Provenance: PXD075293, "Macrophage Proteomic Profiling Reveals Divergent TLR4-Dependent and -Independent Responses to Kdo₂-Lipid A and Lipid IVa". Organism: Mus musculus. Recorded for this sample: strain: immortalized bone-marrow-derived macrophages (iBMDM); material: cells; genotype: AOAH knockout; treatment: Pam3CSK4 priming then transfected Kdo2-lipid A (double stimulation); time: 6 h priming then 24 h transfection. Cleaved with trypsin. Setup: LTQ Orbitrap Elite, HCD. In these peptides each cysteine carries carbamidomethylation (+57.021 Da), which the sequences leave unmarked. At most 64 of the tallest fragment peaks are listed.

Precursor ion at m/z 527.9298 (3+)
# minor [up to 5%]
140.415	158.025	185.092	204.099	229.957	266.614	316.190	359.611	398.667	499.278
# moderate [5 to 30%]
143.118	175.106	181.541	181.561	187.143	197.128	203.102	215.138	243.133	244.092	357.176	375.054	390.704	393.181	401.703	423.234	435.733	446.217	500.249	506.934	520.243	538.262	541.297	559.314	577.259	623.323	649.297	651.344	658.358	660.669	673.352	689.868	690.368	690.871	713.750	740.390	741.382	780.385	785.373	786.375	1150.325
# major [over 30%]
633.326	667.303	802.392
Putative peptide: KDTTINEIEDTFR - firm, 99%
PTMs: none | Precursor mass error: -0.4 ppm | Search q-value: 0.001 | Species: Mus musculus | Termini: one end was not made by the enzyme | Order taken from the database: K1-T4, T11-R13
Peak assignments: 175.11: int TT-CO, 185.09: int TT-H2O, 187.14: int TI-CO, 197.13: int TI-H2O, 203.10: int TT, 215.14: int TI, 243.13: int EI, 244.09: int NE, 357.18: int INE, 390.70: y6++, 393.18: b7-NH3++, 401.70: b7++, 423.23: y3+, 446.22: b4+, 520.24: y4-H2O+, 538.26: y4+, 541.30: b5-H2O+, 559.31: b5+, 649.30: y5-H2O+, 667.30: y5+, 673.35: b6+, 780.39: y6+, 785.37: b7-NH3+, 802.39: b7+